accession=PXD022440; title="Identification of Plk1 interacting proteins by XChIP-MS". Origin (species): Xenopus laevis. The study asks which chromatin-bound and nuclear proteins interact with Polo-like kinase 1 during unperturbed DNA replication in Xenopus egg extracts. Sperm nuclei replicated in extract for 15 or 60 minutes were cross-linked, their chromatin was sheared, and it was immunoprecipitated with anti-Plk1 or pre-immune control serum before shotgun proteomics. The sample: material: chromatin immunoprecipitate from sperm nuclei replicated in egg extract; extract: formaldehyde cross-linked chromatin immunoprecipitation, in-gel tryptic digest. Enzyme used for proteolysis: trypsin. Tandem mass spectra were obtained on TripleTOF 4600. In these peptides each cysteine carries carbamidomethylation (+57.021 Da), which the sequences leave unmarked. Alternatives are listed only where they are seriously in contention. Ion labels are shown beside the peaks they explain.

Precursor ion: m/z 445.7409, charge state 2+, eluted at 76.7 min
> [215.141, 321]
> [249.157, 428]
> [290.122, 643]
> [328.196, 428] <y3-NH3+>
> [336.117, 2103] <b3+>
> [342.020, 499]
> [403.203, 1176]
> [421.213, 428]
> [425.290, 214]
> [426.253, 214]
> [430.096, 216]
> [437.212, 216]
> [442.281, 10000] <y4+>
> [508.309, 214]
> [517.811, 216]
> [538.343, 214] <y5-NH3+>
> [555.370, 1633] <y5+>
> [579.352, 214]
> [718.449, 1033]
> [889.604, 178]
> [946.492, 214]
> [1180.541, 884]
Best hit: GDYIPGLR
Estimated probability: 0.90
Other possibilities: -
PTMs: none; Molecular formula: C40H63N11O12; Monoisotopic mass: 889.4658 Da; Precursor mass error: +1.7 ppm; Explained intensity: 66%; Observed mass: 889.467 Da